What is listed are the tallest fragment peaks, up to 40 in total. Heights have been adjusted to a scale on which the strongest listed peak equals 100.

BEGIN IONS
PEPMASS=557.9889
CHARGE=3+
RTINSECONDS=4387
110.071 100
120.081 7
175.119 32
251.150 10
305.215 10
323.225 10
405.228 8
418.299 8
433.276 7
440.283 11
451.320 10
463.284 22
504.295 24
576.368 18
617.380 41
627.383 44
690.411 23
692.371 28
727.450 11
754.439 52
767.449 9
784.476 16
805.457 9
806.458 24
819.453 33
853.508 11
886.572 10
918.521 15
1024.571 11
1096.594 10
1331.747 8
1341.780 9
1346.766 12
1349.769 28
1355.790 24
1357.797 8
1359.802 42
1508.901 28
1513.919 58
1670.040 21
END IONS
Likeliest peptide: (tmtpro)-SALNEVHLVVMR - 0.99
Theoretical neutral mass: 1670.9463 Da
Intensity explained: 51%
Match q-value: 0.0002
Source protein: E3 ubiquitin-protein ligase UBR4 (Ubr4, Q2TL32)
Observed mass: 1670.945 Da
Order taken from the database: S1-A2, V10-M11
Peaks accounted for: 110.071 (immonium H) | 754.439 (y6) | 617.380 (y5) | 819.453 (b5) | 175.119 (y1) | 1349.769 (b10-NH3) | 504.295 (y4) | 690.411 (b4) | 463.284 (b2) | 576.368 (b3) | 918.521 (b6) | 853.508 (y7) | 1096.594 (y9) | 305.215 (intact tag) | 251.150 (int(HL)) | 405.228 (y3)

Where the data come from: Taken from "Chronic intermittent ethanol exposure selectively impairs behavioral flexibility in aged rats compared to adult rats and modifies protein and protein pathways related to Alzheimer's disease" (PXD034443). The sample under study is from Rattus norvegicus. Peptides were generated by digestion with trypsin. Spectrometer: Q Exactive HF.